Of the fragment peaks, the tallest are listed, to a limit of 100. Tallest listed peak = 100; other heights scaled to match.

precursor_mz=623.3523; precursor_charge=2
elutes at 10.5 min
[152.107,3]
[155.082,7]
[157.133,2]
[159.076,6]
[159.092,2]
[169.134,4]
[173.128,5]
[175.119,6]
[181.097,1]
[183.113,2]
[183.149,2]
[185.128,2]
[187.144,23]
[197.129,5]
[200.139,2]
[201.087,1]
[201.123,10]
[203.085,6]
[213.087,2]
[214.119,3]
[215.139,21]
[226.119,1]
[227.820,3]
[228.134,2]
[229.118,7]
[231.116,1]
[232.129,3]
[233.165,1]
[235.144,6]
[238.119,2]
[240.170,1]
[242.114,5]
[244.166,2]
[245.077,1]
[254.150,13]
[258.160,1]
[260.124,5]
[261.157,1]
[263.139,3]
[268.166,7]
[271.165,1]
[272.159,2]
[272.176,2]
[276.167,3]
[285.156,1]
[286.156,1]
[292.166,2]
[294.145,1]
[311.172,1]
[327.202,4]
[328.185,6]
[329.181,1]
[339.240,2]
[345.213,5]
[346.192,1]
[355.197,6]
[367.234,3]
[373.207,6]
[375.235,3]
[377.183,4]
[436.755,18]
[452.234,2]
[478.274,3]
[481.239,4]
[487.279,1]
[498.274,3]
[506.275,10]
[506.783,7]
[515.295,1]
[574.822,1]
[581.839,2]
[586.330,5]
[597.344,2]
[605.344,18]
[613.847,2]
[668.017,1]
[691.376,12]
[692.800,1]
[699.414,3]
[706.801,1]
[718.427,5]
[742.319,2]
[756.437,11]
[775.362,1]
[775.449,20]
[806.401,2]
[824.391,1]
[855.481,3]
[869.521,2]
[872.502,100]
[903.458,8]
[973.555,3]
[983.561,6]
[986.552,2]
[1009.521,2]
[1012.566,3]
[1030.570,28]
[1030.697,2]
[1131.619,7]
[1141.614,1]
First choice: YVNLGIAAATPR (high)
Elemental formula: C56H92N16O16 | Monoisotopic mass: 1244.6877 Da | Precursor mass error: +1.9 ppm | Intensity explained: 10% | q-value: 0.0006 | Measured neutral mass: 1244.690 Da | Order not fixed by the main ion series: Y1-V2, A8-P11
What each peak is: 175.119 is y1 | 235.144 is a2 | 263.139 is b2 | 285.156 is y6-NH3²⁺ | 377.183 is b3 | 515.295 is y5 | 586.330 is y6 | 699.414 is y7 | 756.437 is y8 | 855.481 is b9-H2O | 869.521 is y9 | 983.561 is y10
Apparently also in the isolation window: LTGTPGIVMVTR, 2+, precursor 622.86. Ions: 215.139 is b2 | 272.159 is b3 | 276.167 is y2 | 373.207 is b4 | 375.235 is y3 | 506.275 is y4 | 605.344 is y5 | 718.427 is y6 | 775.449 is y7 | 872.502 is y8 | 973.555 is y9 | 1030.570 is y10 | 1131.619 is y11

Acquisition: Sample conditions: material: bacterial colonies isolated from retail chicken meat; medium: selective agar, microaerobic, 37 °C; extract: whole-cell lysate, in-gel trypsin digest. Protein cleavage by trypsin. Acquisition was done on Orbitrap Exploris 240.